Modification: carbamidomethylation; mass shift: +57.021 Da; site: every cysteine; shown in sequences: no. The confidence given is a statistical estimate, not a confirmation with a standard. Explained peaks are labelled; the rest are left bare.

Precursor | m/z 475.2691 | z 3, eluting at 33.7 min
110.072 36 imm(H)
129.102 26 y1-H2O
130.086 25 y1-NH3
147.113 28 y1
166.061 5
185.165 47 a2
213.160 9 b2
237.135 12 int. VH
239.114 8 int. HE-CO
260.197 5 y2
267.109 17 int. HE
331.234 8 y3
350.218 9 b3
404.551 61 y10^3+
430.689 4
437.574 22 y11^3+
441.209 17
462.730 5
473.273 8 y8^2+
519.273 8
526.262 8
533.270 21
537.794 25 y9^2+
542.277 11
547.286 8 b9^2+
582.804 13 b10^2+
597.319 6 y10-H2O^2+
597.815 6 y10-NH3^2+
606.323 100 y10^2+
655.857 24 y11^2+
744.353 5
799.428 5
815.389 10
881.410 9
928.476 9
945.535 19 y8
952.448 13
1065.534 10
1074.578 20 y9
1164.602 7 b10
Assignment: IVHESERLEALK (99%)
Elemental formula: C62H106N18O20
Calculated mass: 1422.7831 Da
Precursor mass error: +1.7 ppm
Share of listed intensity explained: 80%
Backbone bonds with an ion: 7 of 11
From protein: COP9 signalosome complex subunit 4 (COPS4, Q9BT78)
Location: 216-227

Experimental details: The sample originates from Homo sapiens. The technique used to fragment the peptides was HCD.